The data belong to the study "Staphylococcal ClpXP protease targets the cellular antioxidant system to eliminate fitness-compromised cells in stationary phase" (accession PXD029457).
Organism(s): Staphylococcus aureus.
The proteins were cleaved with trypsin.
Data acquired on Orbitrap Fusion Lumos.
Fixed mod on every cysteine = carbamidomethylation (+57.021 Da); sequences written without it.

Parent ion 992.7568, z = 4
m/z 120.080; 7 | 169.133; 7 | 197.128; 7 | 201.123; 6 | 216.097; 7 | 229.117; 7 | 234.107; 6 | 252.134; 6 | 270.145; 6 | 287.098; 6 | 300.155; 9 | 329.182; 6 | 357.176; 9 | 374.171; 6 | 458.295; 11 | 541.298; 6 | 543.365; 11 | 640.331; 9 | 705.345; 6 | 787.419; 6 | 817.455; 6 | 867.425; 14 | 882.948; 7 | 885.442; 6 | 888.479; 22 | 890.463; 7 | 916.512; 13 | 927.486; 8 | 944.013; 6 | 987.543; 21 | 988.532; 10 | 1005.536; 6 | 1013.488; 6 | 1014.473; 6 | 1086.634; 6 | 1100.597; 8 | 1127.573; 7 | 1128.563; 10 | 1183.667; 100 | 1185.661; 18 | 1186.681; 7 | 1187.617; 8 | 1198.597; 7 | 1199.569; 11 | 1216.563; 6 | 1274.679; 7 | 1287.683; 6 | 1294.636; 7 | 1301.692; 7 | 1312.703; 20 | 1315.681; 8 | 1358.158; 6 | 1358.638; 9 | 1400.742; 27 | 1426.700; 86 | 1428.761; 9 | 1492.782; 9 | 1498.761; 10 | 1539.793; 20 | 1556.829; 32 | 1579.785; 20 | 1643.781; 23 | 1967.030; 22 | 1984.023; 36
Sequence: DALLEELNKGDLDLIILNFANPDM[+15.9949]VGHSGM[+15.9949]LEPTIK
Reliability: low
Observed mass: 3966.998 Da
Fragment ions:
m/z 120.080; 7 "imm F" | 169.133; 7 "?" | 197.128; 7 "?" | 201.123; 6 "?" | 216.097; 7 "?" | 229.117; 7 "?" | 234.107; 6 "?" | 252.134; 6 "?" | 270.145; 6 "?" | 287.098; 6 "?" | 300.155; 9 "b3" | 329.182; 6 "?" | 357.176; 9 "int ELN" | 374.171; 6 "?" | 458.295; 11 "y4" | 541.298; 6 "?" | 543.365; 11 "?" | 640.331; 9 "?" | 705.345; 6 "b13-NH3++" | 787.419; 6 "?" | 817.455; 6 "?" | 867.425; 14 "?" | 882.948; 7 "?" | 885.442; 6 "?" | 888.479; 22 "?" | 890.463; 7 "?" | 916.512; 13 "?" | 927.486; 8 "?" | 944.013; 6 "?" | 987.543; 21 "?" | 988.532; 10 "b18-NH3++" | 1005.536; 6 "?" | 1013.488; 6 "?" | 1014.473; 6 "?" | 1086.634; 6 "?" | 1100.597; 8 "?" | 1127.573; 7 "?" | 1128.563; 10 "y10" | 1183.667; 100 "?" | 1185.661; 18 "?" | 1186.681; 7 "?" | 1187.617; 8 "?" | 1198.597; 7 "b11" | 1199.569; 11 "?" | 1216.563; 6 "?" | 1274.679; 7 "?" | 1287.683; 6 "?" | 1294.636; 7 "b12-NH3" | 1301.692; 7 "?" | 1312.703; 20 "?" | 1315.681; 8 "?" | 1358.158; 6 "?" | 1358.638; 9 "?" | 1400.742; 27 "?" | 1426.700; 86 "b13" | 1428.761; 9 "?" | 1492.782; 9 "?" | 1498.761; 10 "?" | 1539.793; 20 "b14" | 1556.829; 32 "?" | 1579.785; 20 "y15-CH4SO" | 1643.781; 23 "y15" | 1967.030; 22 "?" | 1984.023; 36 "?"